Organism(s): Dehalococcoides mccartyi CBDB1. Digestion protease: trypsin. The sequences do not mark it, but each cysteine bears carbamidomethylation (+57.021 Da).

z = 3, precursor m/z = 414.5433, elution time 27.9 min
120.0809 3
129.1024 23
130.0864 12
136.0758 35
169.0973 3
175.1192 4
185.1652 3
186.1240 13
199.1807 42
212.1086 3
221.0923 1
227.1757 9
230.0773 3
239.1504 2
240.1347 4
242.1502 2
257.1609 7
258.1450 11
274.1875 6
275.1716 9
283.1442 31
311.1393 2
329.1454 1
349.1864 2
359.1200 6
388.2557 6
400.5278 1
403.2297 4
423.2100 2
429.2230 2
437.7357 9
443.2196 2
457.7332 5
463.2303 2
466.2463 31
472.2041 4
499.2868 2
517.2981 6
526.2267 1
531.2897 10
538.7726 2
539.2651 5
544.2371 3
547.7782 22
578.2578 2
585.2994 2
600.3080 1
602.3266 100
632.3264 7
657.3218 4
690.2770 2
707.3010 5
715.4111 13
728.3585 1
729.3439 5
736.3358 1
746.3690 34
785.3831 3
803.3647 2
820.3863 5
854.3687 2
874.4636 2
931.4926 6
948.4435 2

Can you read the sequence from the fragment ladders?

The uncharged mass of the precursor at m/z 414.5433 (3+) is 1240.608 Da.

y ladder, starting at 19.018 for water plus a proton, read from the C-terminus:
y2 275.1716: +256.1538 = a gap that fits K + Q (order open)
y3 388.2557: +113.0841 = L/I
y4 517.2981: +129.0424 = E
y5 632.3264: +115.0283 = D
y6 746.3690: +114.0426 = N
y7 874.4636: +128.0946 = K
y8 931.4926: +57.0290 = G
End of the y ladder to MH+: 310.12 = a gap that fits F + Y (order open)

Beginning at a proton (1.007), read the b ions from the N-terminus:
b2 311.1393: +310.1320 = a gap that fits F + Y (order open)
b? 854.3687: +543.2294 = a gap of unknown composition
Gap from the last b ion to MH+ - H2O: 369.24 = a gap of unknown composition

The steps fix [gap 310.1320]GKNDEL[gap 256.1538], where a mass stands for residues that they leave open. Any L could be I.

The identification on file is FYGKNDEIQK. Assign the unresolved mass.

Gap 310.1320 -> FY (310.132)
Gap 256.1538 -> QK (256.154)
Calculated mass 1240.609 Da; observed 1240.608 Da.

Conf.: high
Fragment assignments: Imm-Y = 136.0758, y6+ = 746.3690, y8++ = 466.2463, a2+ = 283.1442, y1-H2O+ = 129.1024, y9++ = 547.7782, internal GK = 186.1240, y1-NH3+ = 130.0864, y2-NH3+ = 258.1450, y7++ = 437.7357, y2+ = 275.1716, y5+ = 632.3264, y2-H2O+ = 257.1609, y3+ = 388.2557, internal NDE = 359.1200, y8+ = 931.4926, y4+ = 517.2981, y6-NH3+ = 729.3439, y8-NH3++ = 457.7332, y9-NH3++ = 539.2651, internal NDEI = 472.2041, Imm-F = 120.0809, internal ND = 230.0773, internal IQ = 242.1502, y7+ = 874.4636, y7-NH3++ = 429.2230, b2+ = 311.1393, internal YGK = 349.1864, y4-H2O+ = 499.2868, y9-H2O++ = 538.7726, b7+ = 854.3687, internal YGKN = 463.2303, internal YG = 221.0923, y6-H2O+ = 728.3585